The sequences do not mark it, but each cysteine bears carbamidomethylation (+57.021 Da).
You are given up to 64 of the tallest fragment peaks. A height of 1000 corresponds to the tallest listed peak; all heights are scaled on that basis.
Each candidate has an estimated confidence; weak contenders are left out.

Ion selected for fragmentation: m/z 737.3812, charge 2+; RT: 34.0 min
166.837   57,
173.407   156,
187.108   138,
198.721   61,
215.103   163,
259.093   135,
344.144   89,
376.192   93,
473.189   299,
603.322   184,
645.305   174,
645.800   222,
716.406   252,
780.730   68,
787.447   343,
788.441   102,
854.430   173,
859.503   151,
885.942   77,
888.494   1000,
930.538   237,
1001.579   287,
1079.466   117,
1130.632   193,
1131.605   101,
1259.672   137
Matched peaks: 376.192: y3 +SNR, 603.322: y5 +NL, 716.406: y6 +L, 787.447: y7 +A, 888.494: y8 +T, 1001.579: y9 +I, 1130.632: y10 +E, 1259.672: y11 +E, 215.103: b2 +DV, 344.144: b3 +E, 473.189: b4 +E, 187.108: a2, 259.093: EE internal
Proposed peptide: DVEEITALNLSNR, 99%
Modifications: none | Error: +0.5 ppm | Matched intensity: 66% | Bond coverage: 8 of 12 | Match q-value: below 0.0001 | Stretches of unproven order: D1-V2, N9-L10, S11-R13

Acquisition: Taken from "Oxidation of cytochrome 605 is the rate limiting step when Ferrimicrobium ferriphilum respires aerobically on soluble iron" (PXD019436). Species: Ferrimicrobium acidiphilum DSM 19497. Sample conditions: strain: DSM 19497; material: cells. enzyme=trypsin. Tandem mass spectra were obtained on Orbitrap Fusion by means of HCD fragmentation.